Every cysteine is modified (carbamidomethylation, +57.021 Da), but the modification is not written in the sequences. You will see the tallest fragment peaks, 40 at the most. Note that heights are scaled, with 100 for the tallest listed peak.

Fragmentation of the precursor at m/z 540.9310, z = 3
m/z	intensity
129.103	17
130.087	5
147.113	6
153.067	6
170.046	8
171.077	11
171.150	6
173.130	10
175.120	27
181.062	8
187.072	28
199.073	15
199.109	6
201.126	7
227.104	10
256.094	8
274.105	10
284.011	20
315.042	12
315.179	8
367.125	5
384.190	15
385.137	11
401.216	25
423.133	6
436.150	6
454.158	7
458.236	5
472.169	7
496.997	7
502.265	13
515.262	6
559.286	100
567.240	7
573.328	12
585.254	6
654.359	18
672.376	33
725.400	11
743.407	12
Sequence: Q(+0.98)SGESLSSTALGTPER
Posterior probability: 0.90
Explained intensity: 69% | Backbone bonds with an ion: 7 of 15 | Protein match: Transcription factor SOX-5 (SOX5, P35711) | Location: 119-134 | Species: Homo sapiens | Precursor neutral mass: 1619.771 Da
Peak labels:
175.120: y1
401.216: y3
502.265: y4
559.286: y5
672.376: y6
743.407: y7
274.105: b3
384.190: y3-NH3
654.359: y6-H2O
725.400: y7-H2O
199.073: b2-H2O
256.094: b3-H2O
385.137: b4-H2O
472.169: b5-H2O
585.254: b6-H2O
173.130: internal SL-CO
187.072: internal GE
199.109: internal TP
201.126: internal SL
227.104: internal PE

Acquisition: This sample is of Homo sapiens origin. Peptides were produced with trypsin as the protease. The fragments were produced by HCD.